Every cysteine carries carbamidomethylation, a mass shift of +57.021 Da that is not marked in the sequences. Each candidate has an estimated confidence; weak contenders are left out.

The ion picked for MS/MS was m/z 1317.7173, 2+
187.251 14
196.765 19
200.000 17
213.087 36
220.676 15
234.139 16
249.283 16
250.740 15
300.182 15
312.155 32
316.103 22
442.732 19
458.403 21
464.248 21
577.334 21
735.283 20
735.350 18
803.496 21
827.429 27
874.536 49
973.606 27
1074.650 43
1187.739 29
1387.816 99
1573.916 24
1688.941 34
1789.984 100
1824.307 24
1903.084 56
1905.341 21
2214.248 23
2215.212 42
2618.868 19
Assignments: 464.248 [y4] | 577.334 [y5] | 803.496 [y7] | 874.536 [y8] | 973.606 [y9] | 1074.650 [y10] | 1187.739 [y11] | 1387.816 [y13] | 1573.916 [y15] | 1688.941 [y16] | 1789.984 [y17] | 1903.084 [y18] | 2214.248 [y21] | 827.429 [b8-H2O] | 213.087 [PD internal] | 312.155 [PDV internal]
First choice: VGYTPDVLTDSVAELTVALLLTTSR
Chance of being right: 99%
Elemental formula: C117H196N28O40
Calculated mass: 2633.4164 Da
Error: +1.4 ppm
From protein: Glyoxylate reductase/hydroxypyruvate reductase (grhprb, A0A8C4IWT2)
Organism: Dicentrarchus labrax
Neutral mass: 2633.420 Da
Order taken from the database: V1-T4, P5-V7, S11-V12, A13-E14, T22-R25

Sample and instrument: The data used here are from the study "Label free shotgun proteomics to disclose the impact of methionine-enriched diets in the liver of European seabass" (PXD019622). The sample was taken from Dicentrarchus labrax. Recorded for this sample: material: liver; time: 85 days of feeding. The peptides come from proteins digested with trypsin. Instrument for these spectra: Q Exactive.